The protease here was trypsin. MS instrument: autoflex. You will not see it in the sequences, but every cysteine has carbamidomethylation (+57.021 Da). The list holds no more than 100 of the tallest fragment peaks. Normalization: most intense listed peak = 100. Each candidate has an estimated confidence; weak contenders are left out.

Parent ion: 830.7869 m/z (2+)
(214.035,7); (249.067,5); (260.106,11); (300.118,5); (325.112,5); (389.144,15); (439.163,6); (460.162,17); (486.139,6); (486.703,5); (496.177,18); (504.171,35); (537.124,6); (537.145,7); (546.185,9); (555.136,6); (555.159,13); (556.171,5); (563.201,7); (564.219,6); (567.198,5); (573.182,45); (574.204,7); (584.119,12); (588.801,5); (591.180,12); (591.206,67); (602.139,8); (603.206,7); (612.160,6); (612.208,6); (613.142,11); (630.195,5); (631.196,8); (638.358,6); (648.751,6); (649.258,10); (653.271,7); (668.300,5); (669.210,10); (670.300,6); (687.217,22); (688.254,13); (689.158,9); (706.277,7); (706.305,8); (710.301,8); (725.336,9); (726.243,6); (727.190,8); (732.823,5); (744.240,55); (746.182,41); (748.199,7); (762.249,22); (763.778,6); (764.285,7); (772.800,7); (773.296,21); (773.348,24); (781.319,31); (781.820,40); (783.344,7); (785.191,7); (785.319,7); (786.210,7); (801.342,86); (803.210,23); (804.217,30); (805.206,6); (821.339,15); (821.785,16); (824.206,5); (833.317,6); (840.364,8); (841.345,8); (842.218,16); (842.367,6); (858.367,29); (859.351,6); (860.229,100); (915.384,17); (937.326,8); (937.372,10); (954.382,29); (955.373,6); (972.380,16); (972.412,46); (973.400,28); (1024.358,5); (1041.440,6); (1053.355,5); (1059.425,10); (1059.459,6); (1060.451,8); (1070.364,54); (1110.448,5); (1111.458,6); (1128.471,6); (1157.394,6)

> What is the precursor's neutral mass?
Multiplying (m/z − 1.00728) by 2 gives a neutral mass of 1659.559 Da.

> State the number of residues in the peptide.
16 residues.

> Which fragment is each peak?
y2 +DD (249.067), y5 +S(ph)GE (602.139), y6 +S (689.158), y7 +G (746.182), y8 +G (803.210), y9 +G (860.229), y11 +PL (1070.364), y12 +S (1157.394), b2 +MQ (260.106), b3 +E (389.144), b4 +D (504.171), b5 +S (591.206), b6 +P (688.254), b7 +L (801.342), b8 +G (858.367), b9 +G (915.384), b10 +G (972.412), b11 +S (1059.425), y5-H2O (584.119), y6-H3PO4 (591.180), y8-H2O (785.191), y9-H3PO4 (762.249), y9-H2O (842.218), y11-H3PO4 (972.380), b7-H2O (783.344), b8-H2O (840.364), b8-NH3 (841.345), b10-H2O (954.382), b10-NH3 (955.373), b11-H2O (1041.440), b12-H3PO4 (1128.471), a7 (773.348), precursor-H2O 2+ (821.785), internal DSP (300.118), internal QEDS (460.162)

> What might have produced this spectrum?
MQEDSPLGGGSS(ph)GEDD
How sure: 90%
Not ruled out: MQEDSPLGGGS(ph)SGEDD, 10%
Positional isomers that this scan does not fully resolve.